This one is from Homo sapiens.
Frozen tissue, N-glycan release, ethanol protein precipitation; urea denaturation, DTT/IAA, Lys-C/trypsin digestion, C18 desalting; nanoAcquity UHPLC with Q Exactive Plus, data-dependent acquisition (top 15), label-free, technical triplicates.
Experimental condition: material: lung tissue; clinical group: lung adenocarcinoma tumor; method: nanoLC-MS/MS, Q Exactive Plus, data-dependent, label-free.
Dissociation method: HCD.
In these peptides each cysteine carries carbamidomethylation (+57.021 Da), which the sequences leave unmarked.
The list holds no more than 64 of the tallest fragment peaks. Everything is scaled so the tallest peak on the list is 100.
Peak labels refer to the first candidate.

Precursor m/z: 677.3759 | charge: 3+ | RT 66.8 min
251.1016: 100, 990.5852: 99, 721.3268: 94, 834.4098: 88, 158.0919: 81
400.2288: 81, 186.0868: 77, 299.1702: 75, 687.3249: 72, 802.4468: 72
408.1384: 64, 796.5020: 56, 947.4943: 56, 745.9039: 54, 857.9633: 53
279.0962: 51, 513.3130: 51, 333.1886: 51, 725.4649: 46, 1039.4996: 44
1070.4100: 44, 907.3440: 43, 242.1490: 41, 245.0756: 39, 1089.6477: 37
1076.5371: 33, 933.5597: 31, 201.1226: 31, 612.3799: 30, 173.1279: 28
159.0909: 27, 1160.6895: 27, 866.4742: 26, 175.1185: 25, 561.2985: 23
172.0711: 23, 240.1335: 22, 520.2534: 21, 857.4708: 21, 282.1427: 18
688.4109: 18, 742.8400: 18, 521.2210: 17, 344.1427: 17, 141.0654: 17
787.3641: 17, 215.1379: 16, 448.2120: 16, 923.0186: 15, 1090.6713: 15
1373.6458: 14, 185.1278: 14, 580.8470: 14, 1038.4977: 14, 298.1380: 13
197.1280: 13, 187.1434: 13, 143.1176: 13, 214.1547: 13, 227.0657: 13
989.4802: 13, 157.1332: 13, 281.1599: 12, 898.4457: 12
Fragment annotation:
- 157.13: internal AL-CO
- 158.09: a2
- 175.12: y1
- 185.13: internal AL
- 186.09: b2
- 214.15: internal LQ-CO
- 242.15: internal LQ
- 281.16: b3-H2O
- 282.14: b3-NH3
- 299.17: b3
- 400.23: y4
- 513.31: y5
- 580.85: y12++
- 612.38: y6
- 725.46: y7
- 745.90: y15++
- 796.50: y8
- 802.45: y16++
- 857.47: y17-H2O++
- 857.96: y17-NH3++
- 866.47: y17++
- 923.02: y18++
- 933.56: y9
- 990.59: y10
- 1089.65: y11
- 1160.69: y12
Putative peptide: NALQIN[+0.9840]NTAVGHALVLPAGR (0.55); else NALQINN[+0.9840]TAVGHALVLPAGR (0.45)
Protein match: Collagen alpha-3(VI) chain (COL6A3, P12111)
Protein positions: 2553-2572
Species: Homo sapiens